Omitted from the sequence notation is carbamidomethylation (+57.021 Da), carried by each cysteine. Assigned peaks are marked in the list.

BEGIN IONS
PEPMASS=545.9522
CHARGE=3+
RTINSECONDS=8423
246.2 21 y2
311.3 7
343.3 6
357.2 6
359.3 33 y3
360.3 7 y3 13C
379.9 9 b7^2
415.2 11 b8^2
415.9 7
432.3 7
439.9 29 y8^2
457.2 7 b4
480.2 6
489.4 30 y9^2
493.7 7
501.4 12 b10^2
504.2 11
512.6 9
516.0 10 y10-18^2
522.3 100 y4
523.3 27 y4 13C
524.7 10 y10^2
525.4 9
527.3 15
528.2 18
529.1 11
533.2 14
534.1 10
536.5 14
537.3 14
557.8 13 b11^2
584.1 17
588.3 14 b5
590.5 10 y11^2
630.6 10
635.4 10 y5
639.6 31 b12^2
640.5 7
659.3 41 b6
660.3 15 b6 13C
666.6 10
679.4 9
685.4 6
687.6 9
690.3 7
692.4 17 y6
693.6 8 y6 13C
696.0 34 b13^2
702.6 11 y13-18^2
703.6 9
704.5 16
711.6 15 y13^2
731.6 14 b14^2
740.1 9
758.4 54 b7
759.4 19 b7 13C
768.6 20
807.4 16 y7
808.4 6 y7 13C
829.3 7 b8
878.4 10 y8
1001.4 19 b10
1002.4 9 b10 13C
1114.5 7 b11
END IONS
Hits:
* VDEIMAVADGLYLAR	almost certain, 99%
Mods: none
Monoisotopic mass: 1634.8338 Da
Precursor mass error: +0.6 ppm
Explained intensity: 69%
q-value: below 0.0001
Residues the ladder does not order: V1-D2, E3-I4

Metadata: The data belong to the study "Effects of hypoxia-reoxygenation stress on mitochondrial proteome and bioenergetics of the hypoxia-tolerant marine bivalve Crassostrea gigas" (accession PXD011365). The sample analysed here came from Magallana gigas. Recorded for this sample: material: gill mitochondria; extract: phosphoprotein-enriched mitochondrial proteins. The proteins underwent trypsin digestion. Note that fragmentation was by CID. Fragment tolerance: 0.5 m/z.